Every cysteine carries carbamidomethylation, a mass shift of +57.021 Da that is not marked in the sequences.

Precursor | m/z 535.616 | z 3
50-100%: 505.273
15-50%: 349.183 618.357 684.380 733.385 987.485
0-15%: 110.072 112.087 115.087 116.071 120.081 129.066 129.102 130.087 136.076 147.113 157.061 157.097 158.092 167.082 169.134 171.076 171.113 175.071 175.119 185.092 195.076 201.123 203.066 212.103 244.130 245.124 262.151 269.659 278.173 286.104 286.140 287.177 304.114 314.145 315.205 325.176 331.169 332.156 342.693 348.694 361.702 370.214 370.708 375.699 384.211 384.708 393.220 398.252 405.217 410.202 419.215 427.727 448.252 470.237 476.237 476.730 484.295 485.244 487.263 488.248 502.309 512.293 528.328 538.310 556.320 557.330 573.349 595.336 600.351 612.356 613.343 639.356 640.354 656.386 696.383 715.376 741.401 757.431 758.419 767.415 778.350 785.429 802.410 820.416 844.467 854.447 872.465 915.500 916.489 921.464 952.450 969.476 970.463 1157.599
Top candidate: AGLRGTQTSDIGVSSR, probability 0.99
Modified residues: none | Explained intensity: 78% | Bond coverage: 12 of 15 | Order taken from the database: A1-G2, L3-R4, G5-T6
Assigned peaks: 175.119 (y1 +R); 262.151 (y2 +S); 349.183 (y3 +S); 448.252 (y4 +V); 505.273 (y5 +G); 618.357 (y6 +I); 733.385 (y7 +D); 820.416 (y8 +S); 921.464 (y9 +T); 129.066 (b2 +AG); 398.252 (b4 +LR); 556.320 (b6 +GT); 684.380 (b7 +Q); 342.693 (b7++); 785.429 (b8 +T); 393.220 (b8++); 872.465 (b9 +S); 987.485 (b10 +D); 1157.599 (b12 +IG); 158.092 (y1-NH3); 245.124 (y2-NH3); 331.169 (y3-H2O); 332.156 (y3-NH3); 487.263 (y5-H2O); 488.248 (y5-NH3); 600.351 (y6-H2O); 715.376 (y7-H2O); 802.410 (y8-H2O); 538.310 (b6-H2O); 269.659 (b6-H2O++); 384.211 (b8-H2O++); 384.708 (b8-NH3++); 854.447 (b9-H2O); 427.727 (b9-H2O++); 969.476 (b10-H2O); 970.463 (b10-NH3); 485.244 (b10-H2O++); 528.328 (a6); 656.386 (a7); 757.431 (a8); 844.467 (a9); 129.102 (internal-GV-CO); 157.061 (internal-SS-H2O); 157.097 (internal-GV); 171.113 (internal-GL); 175.071 (internal-SS); 203.066 (internal-SD); 244.130 (internal-GVS); 286.104 (internal-TSD-H2O); 286.140 (internal-DIG); 304.114 (internal-TSD); 112.087 (Imm-R-NH3)

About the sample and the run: Sample conditions: run type: standard. Fragmentation: HCD. These are synthetic peptides, not a digest.